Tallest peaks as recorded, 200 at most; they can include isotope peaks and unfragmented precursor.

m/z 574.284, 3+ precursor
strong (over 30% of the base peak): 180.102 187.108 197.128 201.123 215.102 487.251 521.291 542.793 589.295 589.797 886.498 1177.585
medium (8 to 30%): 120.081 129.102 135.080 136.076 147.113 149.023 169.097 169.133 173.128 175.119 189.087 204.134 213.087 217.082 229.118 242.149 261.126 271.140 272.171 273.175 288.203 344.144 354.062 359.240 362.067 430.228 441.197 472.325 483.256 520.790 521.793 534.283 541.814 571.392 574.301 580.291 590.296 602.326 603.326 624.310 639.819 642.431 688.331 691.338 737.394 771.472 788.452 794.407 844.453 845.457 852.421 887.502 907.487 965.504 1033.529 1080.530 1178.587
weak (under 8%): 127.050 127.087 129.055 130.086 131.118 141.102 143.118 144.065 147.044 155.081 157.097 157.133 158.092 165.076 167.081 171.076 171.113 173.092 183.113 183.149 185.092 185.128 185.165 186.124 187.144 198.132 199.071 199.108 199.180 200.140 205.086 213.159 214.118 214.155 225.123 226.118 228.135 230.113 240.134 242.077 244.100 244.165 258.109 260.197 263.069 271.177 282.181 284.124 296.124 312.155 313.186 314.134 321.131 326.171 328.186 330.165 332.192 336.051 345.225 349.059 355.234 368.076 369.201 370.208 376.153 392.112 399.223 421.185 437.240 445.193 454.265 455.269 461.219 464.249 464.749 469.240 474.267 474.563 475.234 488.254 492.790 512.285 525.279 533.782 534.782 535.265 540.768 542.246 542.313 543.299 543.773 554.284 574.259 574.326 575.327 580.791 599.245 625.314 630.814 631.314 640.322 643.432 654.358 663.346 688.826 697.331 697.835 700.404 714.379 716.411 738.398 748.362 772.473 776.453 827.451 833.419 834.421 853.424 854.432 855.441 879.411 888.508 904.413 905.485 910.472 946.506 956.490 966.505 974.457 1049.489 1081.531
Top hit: VDIDTPDIDIHGPEGK (99%)
Modifications: none; Chemical formula: C74H117N19O28; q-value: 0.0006; Protein: Neuroblast differentiation-associated protein AHNAK (AHNAK, Q09666); Location: 4096-4111; Stretches of unproven order: V1-D2, P13-E14
Peak assignments: y1-H2O 129.102 | y1-NH3 130.086 | y1 147.113 | y2-H2O 186.124 | a2 187.108 | y2 204.134 | b2 215.102 | int GPE 284.124 | int DTP-H2O 296.124 | int IDT-H2O 312.155 | int DTP 314.134 | int PDI 326.171 | b3 328.186 | int IDT 330.165 | int DID 344.144 | y7++ 369.201 | int HGPE 421.185 | y4 430.228 | int PDID 441.197 | int DIDT 445.193 | y5-H2O 469.240 | y9++ 483.256 | y5 487.251 | y5 iso1 488.254 | y10++ 540.768 | int PDIDI 554.284 | y11-H2O++ 580.291 | y11-H2O++ iso1 580.791 | y11++ 589.295 | y11++ iso1 589.797 | y11++ iso2 590.296 | y6 624.310 | y6 iso1 625.314 | y12-H2O++ 630.814 | y12-H2O++ iso1 631.314 | y12++ 639.819 | y12++ iso1 640.322 | y13-H2O++ 688.331 | int PDIDIH 691.338 | y13++ 697.331 | y13++ iso1 697.835 | y7 737.394 | y7 iso1 738.398 | y8 852.421 | y8 iso1 853.424 | y8 iso2 854.432 | y9 965.504 | y9 iso1 966.505 | y10 1080.530 | y10 iso1 1081.531 | y11 1177.585 | y11 iso1 1178.587

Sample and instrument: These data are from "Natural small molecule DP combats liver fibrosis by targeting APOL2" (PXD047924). The sample under study is from Homo sapiens. Proteins were subjected to digestion with trypsin. Which instrument and fragmentation? Q Exactive and HCD.